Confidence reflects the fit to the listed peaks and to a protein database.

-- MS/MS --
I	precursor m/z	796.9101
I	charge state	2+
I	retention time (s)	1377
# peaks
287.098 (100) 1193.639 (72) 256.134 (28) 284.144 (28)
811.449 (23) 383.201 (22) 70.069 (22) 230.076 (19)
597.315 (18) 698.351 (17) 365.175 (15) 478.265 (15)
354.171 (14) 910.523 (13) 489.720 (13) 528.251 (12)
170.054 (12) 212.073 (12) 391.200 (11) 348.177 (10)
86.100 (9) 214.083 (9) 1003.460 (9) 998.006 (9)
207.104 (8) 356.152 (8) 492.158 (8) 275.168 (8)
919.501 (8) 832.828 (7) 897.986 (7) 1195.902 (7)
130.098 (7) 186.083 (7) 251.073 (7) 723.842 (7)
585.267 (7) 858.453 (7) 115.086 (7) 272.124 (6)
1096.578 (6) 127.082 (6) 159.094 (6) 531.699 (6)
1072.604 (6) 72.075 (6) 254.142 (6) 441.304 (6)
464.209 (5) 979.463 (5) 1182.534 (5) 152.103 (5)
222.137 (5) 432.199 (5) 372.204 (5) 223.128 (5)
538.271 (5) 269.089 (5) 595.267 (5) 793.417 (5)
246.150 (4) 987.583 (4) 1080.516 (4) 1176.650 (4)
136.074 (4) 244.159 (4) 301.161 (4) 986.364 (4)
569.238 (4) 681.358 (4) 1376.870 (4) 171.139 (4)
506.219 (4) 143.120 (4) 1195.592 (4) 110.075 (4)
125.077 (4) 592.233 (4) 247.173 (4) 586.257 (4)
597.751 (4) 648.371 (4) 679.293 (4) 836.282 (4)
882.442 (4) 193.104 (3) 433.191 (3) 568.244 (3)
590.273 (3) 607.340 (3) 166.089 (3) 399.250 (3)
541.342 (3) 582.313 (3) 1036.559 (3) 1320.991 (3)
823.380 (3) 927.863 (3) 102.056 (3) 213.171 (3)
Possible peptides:
#1 DNGIPWVILGHSER, very high
Chemical formula: C71H109N21O21; Calculated monoisotopic mass: 1591.8107 Da; Precursor mass error: -3.2 ppm; Backbone bonds with an ion: 10 of 13; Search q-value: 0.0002; Species: Apis mellifera; Neutral mass: 1591.806 Da
Peak identities:
  287.098 b3
  1193.639 y10
  811.449 y7
  383.201 internal PWV
  230.076 b2
  597.315 y10²⁺
  698.351 y6
  910.523 y8
  528.251 y4
  212.073 b2-H2O
  391.200 y3
  585.267 y5
  1096.578 y9
  159.094 immonium W
  269.089 b3-H2O
  793.417 y7-H2O
  1176.650 y10-NH3
  681.358 y6-NH3
  568.244 y5-NH3
  102.056 immonium E

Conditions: Sample from Apis mellifera. Experimental condition: material: sperm; time: adult male, 2-3 weeks after emergence; method: MudPIT, strong cation exchange then C18, Agilent QTOF. enzyme=trypsin.